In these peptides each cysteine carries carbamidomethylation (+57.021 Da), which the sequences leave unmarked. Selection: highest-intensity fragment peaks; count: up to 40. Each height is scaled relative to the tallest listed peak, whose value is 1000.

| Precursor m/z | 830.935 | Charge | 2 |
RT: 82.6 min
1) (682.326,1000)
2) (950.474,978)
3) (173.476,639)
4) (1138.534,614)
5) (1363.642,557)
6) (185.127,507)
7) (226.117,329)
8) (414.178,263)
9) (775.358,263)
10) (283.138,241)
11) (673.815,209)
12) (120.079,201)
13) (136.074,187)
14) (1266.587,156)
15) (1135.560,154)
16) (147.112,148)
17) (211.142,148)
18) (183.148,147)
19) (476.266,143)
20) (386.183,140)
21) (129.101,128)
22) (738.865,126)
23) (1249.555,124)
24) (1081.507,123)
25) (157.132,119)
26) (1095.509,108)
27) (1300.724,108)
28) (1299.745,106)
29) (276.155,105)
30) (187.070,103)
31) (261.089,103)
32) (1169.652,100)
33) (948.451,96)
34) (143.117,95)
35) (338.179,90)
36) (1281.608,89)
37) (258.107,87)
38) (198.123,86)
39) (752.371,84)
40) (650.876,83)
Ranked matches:
1. LALPQGMPTFESIEK: 0.99
Elemental formula: C75H121N17O23S
Cleavages seen: 10 of 14
Observed mass: 1659.855 Da
Stretches of unproven order: L1-A2, P8-T9, F10-E11, S12-I13
Assigned peaks: imm. F = 120.079 | y1-H2O = 129.101 | y1 = 147.112 | a2 = 157.132 | int(LP-CO) = 183.148 | b2 = 185.127 | int(PQ-CO) = 198.123 | int(LP) = 211.142 | int(PQ) = 226.117 | y2 = 276.155 | int(PQG) = 283.138 | int(PQGM) = 414.178 | y4 = 476.266 | y12-NH3(2+) = 673.815 | y12(2+) = 682.326 | y13(2+) = 738.865 | y6 = 752.371 | y8 = 950.474 | y9 = 1081.507 | y10 = 1138.534 | y11-NH3 = 1249.555 | y11 = 1266.587 | y12 = 1363.642

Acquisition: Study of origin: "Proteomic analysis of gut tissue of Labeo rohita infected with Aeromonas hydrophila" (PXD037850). Organism(s): Labeo rohita. Sample conditions: material: intestine tissue; treatment: vehicle (PBS injection); time: 48 hours post infection. Enzyme used for proteolysis: trypsin. Mass spectrometer Orbitrap Fusion, fragmentation HCD.